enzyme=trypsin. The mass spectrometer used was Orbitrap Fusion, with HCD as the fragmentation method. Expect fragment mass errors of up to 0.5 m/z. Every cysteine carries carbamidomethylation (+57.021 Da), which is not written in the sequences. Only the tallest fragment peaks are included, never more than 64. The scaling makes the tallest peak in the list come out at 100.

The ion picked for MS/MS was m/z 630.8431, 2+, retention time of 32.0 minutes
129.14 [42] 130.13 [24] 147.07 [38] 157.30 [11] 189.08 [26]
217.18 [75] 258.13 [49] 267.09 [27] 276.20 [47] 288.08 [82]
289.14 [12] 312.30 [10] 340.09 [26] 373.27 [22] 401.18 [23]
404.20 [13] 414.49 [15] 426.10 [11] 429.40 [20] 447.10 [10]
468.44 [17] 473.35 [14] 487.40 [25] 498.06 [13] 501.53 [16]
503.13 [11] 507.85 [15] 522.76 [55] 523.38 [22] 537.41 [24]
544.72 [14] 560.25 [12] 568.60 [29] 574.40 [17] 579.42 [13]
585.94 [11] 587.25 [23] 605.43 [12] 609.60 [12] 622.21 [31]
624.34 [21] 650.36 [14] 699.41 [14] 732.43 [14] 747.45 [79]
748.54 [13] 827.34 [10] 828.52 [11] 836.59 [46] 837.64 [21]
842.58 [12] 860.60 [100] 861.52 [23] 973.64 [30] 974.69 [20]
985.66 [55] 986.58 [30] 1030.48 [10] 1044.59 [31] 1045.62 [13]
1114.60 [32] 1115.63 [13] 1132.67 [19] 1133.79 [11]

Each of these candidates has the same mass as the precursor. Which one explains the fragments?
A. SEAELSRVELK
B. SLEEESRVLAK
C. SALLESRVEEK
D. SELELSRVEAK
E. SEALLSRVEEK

Select E (SEALLSRVEEK). Per candidate, the matched b and y ions number 10 for A, 5 for B, 6 for C, 6 for D and 14 for E.

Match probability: 99%
Assigned peaks: 147.07: y(1), 276.20: y(2), 747.45: y(6), 860.60: y(7), 973.64: y(8), 1044.59: y(9), 522.76: y(9)++, 217.18: b(2), 288.08: b(3), 401.18: b(4), 985.66: b(9), 1114.60: b(10), 129.14: y(1)-H2O, 842.58: y(7)-H2O, 189.08: a(2), 373.27: a(4), 487.40: y(8)++ or y(4)-NH3, 622.21: prec-H2O++, 748.54: y(6) 13C, 861.52: y(7) 13C, 974.69: y(8) 13C, 986.58: b(9) 13C, 1045.62: y(9) 13C, 1115.63: b(10) 13C